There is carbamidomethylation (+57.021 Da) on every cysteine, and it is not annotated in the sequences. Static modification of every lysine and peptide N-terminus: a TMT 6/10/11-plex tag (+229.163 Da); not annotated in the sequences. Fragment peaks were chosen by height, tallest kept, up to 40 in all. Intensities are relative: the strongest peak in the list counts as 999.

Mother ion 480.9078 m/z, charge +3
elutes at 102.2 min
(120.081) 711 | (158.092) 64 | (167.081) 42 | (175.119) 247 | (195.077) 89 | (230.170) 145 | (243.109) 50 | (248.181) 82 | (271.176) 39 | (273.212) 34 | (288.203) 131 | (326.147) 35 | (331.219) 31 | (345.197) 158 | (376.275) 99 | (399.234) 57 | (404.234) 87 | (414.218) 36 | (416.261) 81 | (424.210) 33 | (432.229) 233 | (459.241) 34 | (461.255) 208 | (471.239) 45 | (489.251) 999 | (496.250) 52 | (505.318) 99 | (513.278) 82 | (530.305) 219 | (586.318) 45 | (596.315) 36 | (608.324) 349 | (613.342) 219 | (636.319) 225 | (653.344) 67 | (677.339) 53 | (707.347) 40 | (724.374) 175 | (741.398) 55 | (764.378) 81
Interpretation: DSGFQM(+15.99)NQLR, probability 0.99
PTMs: oxidation on M6
Formula: C57[13C]4H98N17[15N]O20S
Explained intensity: 82%
Cleavages seen: 9 of 9
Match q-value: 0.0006
Protein: Serotransferrin (TF, P02787)
Residues: 123-132
Protein's organism: Homo sapiens
Measured neutral mass: 1439.702 Da
Fragment ions: 175.119 y1 +R; 288.203 y2 +L; 416.261 y3 +Q; 530.305 y4 +N; 677.339 y5 +M(+15.99); 345.197 b1 +D; 432.229 b2 +S; 489.251 b3 +G; 636.319 b4 +F; 764.378 b5 +Q; 158.092 y1-NH3; 271.176 y2-NH3; 399.234 y3-NH3; 513.278 y4-NH3; 613.342 y5-CH4SO; 741.398 y6-CH4SO; 414.218 b2-H2O; 471.239 b3-H2O; 404.234 a2; 461.255 a3; 608.324 a4; 243.109 int. NQ; 120.081 imm(F); 230.170 intact tag

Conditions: Sample origin: Homo sapiens. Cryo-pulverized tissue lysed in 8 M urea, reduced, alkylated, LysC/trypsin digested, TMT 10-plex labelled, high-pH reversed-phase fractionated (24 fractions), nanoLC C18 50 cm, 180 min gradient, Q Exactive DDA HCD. The peptides come from proteins digested with trypsin. The instrument was Q Exactive, and the fragmentation method was HCD.